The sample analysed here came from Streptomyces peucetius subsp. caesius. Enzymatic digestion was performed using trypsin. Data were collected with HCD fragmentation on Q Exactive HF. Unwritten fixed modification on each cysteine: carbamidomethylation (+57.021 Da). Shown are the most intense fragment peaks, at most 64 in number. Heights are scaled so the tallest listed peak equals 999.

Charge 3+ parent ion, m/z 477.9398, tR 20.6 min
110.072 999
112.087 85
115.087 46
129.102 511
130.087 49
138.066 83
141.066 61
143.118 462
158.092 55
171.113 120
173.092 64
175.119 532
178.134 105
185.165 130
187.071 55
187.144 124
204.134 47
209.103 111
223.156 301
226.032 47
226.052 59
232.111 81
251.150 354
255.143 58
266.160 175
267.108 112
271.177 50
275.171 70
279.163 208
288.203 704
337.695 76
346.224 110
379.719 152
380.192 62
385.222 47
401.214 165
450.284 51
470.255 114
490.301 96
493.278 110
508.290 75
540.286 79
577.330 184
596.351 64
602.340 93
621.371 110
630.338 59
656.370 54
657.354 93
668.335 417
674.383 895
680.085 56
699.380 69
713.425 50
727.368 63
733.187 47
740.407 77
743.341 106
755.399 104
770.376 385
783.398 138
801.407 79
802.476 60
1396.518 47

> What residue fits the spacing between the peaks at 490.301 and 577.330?
Measured gap 87.029 versus residue mass 87.032: a match to serine (S).

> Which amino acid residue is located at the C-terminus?
Arginine (R).

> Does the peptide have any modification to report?
No, there is none to report.

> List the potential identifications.
HLLEHKPSTLTR
Match confidence: high, 98%

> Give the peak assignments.
Imm-H	110.07
y6	674.38
y1	175.12
b2	251.15
a2	223.16
y5	577.33
HK internal	266.16
b6(2+)	379.72
EH internal	267.11
b4	493.28
b3-H2O	346.22
y4	490.30
a5	602.34
y6-NH3	657.35
Imm-R-NH3	112.09
y6(2+)	337.70
LEHK internal	508.29
LEH internal	380.19
y7	802.48
b5	630.34
y1-NH3	158.09
y6-H2O	656.37

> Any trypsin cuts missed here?
No site was missed.

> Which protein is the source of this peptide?
Large ribosomal subunit protein bL35 (rpmI, A0ABY6I2H5), residues 31 to 42.

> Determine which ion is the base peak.
The identity of the m/z 110.072 peak is Imm-H: the immonium ion of histidine.